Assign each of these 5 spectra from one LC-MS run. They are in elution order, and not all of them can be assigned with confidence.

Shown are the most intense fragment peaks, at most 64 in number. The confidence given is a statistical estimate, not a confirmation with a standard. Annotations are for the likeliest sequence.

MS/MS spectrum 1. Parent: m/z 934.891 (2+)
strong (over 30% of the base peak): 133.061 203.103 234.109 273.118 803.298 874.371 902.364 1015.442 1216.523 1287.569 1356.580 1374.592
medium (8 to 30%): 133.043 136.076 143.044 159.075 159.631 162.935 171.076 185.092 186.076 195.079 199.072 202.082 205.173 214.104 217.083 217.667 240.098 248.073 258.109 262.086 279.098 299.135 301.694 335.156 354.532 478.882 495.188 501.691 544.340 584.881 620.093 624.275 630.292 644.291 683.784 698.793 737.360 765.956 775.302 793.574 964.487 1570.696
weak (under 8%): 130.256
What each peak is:
* 133.043 = C(cam) immonium
* 133.061 = y1
* 136.076 = Y immonium
* 159.075 = AS internal
* 185.092 = TT-H2O internal
* 202.082 = SN internal
* 203.103 = TT internal
* 217.083 = y2-NH3
* 234.109 = y2
* 262.086 = C[Carbamidomethyl]T internal
* 273.118 = ASN internal
* 279.098 = b2
* 335.156 = y3
* 495.188 = y4
* 775.302 = a7
* 803.298 = b7
* 874.371 = a8
* 902.364 = b8
* 1015.442 = b9
* 1216.523 = b11
* 1287.569 = b12
* 1356.580 = b13-H2O
* 1374.592 = b13
Best match: YDASNDHVISNASC[Carbamidomethyl]TTN (very high, 99%)
Share of listed intensity explained: 65%

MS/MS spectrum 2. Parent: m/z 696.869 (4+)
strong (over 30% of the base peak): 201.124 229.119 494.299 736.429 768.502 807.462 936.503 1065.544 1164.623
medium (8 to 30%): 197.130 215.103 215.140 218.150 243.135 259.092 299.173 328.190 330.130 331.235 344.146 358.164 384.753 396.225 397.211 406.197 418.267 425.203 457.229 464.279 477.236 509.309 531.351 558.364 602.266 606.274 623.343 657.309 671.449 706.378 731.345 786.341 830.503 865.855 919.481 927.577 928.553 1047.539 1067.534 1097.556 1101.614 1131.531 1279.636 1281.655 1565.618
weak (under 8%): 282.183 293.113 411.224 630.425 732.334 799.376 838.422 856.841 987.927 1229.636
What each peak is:
* 201.124 = b2
* 418.267 = y4
* 464.279 = y9++
* 531.351 = y5
* 630.425 = y6
* 732.334 = b7
* 830.503 = y8
* 1101.614 = y11
Best match: LSN[Deamidated]GVEMPVIGLGTWQSSPAEVITAVK (low, 55%); LSNGVEMPVIGLGTWQ[Deamidated]SSPAEVITAVK (very low, 25%); LSNGVEMPVIGLGTWQSSPAEVITAVK at M+1 (very low, 5%)

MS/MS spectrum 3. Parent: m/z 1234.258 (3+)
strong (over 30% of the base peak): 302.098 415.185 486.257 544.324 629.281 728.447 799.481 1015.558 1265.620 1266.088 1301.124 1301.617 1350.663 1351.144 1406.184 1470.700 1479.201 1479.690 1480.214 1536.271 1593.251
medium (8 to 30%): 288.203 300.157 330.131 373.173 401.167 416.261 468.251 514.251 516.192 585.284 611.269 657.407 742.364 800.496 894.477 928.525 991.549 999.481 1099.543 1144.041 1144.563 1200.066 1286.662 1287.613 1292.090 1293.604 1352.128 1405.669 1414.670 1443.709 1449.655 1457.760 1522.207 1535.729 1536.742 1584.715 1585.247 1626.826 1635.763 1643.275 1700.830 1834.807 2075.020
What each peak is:
* 288.203 = y2
* 300.157 = b3
* 302.098 = GED internal
* 330.131 = DVD internal
* 401.167 = GEDV internal
* 415.185 = b4
* 416.261 = y3
* 486.257 = a5
* 514.251 = b5
* 544.324 = y4
* 611.269 = b6-H2O
* 629.281 = b6
* 657.407 = y5
* 728.447 = y6
* 742.364 = b7
* 799.481 = y7
* 928.525 = y8
* 999.481 = b9
* 1015.558 = y9
* 1265.620 = b12-H2O
* 1293.604 = y25-NH3++
* 1480.214 = y28++
* 1536.742 = y29++
* 1585.247 = y30-H2O++
* 1643.275 = b32++
Best match: LGEDVDLEQVANECHGFVGADLASLCSEAAIQQIR (high, 90%)
Share of listed intensity explained: 44%

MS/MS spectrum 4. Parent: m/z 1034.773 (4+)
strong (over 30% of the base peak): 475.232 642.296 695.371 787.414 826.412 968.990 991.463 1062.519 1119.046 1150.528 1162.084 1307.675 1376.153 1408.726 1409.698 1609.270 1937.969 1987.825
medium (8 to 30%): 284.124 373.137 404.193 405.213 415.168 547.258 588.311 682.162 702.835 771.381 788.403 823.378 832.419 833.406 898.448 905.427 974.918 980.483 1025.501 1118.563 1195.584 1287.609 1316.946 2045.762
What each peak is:
* 284.124 = PGE internal
* 404.193 = b3
* 415.168 = PGEM internal
* 475.232 = b4
* 588.311 = b5
* 695.371 = y7
* 787.414 = b7
* 832.419 = y8
* 968.990 = y18++
* 1062.519 = y10-H2O
* 1118.563 = y21++
* 1162.084 = y22++
* 1307.675 = y12
* 1408.726 = y13
Best match: FQQAIAQPGEMVGALAAQSLGEPATQMTLNTFHYAGVSAK at M+2 (high, 90%)
Share of listed intensity explained: 40%

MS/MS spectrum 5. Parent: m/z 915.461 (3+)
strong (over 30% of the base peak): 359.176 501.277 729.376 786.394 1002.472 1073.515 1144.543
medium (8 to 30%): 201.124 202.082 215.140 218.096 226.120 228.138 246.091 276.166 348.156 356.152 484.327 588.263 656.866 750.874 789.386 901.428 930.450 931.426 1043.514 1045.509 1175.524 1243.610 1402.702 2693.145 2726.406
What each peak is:
* 215.140 = IT internal
* 218.096 = a2
* 226.120 = PQ internal
* 246.091 = b2
* 276.166 = y2
* 359.176 = b3
* 501.277 = y4
* 729.376 = y6
* 786.394 = y7
* 901.428 = y8
* 1002.472 = y9
* 1073.515 = y10
* 1144.543 = y11
* 1175.524 = b12
* 1243.610 = y12
Best match: NMITGAAQMEGAILVVAATDGPMPQTR at M+1 (high, 90%)
Share of listed intensity explained: 68%

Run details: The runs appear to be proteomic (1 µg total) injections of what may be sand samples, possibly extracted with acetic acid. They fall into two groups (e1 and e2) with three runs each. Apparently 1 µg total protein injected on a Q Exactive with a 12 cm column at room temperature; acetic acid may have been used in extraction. Digestion of the proteins employed trypsin. Note that fragmentation was by HCD.